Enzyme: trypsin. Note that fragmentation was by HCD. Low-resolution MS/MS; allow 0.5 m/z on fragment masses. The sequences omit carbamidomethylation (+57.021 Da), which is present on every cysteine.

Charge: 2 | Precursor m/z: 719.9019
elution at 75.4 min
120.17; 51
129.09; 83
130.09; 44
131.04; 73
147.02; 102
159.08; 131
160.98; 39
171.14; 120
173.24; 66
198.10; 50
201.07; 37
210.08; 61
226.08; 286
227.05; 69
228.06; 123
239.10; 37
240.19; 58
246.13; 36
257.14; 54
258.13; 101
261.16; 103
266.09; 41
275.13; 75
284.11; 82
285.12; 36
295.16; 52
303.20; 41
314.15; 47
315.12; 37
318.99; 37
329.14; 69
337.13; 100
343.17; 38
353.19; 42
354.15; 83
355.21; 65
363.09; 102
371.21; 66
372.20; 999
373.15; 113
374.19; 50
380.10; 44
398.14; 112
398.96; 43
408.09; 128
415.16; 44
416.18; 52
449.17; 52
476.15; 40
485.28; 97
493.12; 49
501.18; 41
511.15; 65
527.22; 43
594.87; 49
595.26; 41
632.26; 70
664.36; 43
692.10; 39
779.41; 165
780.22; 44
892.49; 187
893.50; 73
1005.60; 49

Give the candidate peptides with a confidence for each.
TGSTSIIFFLPQK
Confidence: 99%

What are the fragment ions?
120.17: immonium F, 129.09: y1-18, 131.04: a2, 147.02: y1, 159.08: b2, 228.06: b3-18, 246.13: b3, 257.14: y2-18, 258.13: y2-17, 275.13: y2, 329.14: b4-18, 354.15: y3-18, 372.20: y3, 373.15: y3 M+1, 416.18: b5-18, 485.28: y4, 779.41: y6, 780.22: y6 M+1, 892.49: y7, 893.50: y7 M+1, 1005.60: y8

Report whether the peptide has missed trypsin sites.
Missed cleavages: none.

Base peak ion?
m/z 372.20 is assigned as y3, that is, the last 3 residues (PQK), charge 1+.

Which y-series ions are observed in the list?
y1, y2, y3, y4, y6, y7 and y8.